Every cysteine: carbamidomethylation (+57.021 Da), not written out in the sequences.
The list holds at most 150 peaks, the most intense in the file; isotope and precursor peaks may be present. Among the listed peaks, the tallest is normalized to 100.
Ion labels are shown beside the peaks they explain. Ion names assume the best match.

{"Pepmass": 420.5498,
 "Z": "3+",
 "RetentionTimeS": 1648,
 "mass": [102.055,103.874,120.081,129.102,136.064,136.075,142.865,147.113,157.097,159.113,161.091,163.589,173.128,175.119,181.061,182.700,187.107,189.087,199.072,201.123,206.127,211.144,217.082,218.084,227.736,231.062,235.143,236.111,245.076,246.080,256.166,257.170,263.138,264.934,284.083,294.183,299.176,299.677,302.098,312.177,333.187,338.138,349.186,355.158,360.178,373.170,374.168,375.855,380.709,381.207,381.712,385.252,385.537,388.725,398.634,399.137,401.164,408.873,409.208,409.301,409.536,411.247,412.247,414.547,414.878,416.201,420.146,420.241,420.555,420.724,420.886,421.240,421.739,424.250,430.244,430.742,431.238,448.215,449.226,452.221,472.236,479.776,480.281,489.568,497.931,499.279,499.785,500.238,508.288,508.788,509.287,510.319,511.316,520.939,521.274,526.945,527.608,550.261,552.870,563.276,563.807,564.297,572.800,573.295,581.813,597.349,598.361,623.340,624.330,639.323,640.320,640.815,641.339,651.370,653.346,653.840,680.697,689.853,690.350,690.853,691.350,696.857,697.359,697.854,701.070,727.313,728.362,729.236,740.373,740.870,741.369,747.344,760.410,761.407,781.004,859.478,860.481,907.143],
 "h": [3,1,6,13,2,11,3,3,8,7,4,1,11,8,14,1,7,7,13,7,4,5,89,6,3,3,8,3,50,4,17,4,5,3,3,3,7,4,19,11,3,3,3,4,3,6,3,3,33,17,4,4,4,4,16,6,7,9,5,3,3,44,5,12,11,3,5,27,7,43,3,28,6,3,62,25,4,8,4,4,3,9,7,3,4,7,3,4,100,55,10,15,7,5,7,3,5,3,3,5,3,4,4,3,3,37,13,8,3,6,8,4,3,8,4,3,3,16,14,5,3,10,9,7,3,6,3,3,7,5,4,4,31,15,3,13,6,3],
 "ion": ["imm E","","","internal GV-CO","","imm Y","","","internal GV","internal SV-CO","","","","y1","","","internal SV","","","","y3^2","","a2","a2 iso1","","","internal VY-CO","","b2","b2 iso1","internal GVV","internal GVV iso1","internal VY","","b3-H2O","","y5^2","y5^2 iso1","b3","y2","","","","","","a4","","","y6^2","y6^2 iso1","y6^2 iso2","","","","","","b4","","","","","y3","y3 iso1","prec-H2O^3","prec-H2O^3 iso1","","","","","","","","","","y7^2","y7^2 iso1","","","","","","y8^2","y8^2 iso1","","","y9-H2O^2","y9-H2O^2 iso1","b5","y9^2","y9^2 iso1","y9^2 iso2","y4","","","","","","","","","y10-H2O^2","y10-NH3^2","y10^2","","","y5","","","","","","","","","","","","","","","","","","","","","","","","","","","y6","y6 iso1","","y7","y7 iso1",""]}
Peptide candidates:
1. DEGVVYSVVHR | firm
Mods: none | Elemental formula: C55H86N16O18 | Precursor mass error: -2.4 ppm | Precursor neutral mass: 1258.628 Da | Order taken from the database: none

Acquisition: Conditions of this sample: run type: standard. The technique used to fragment the peptides was HCD. The peptides are synthetic standards.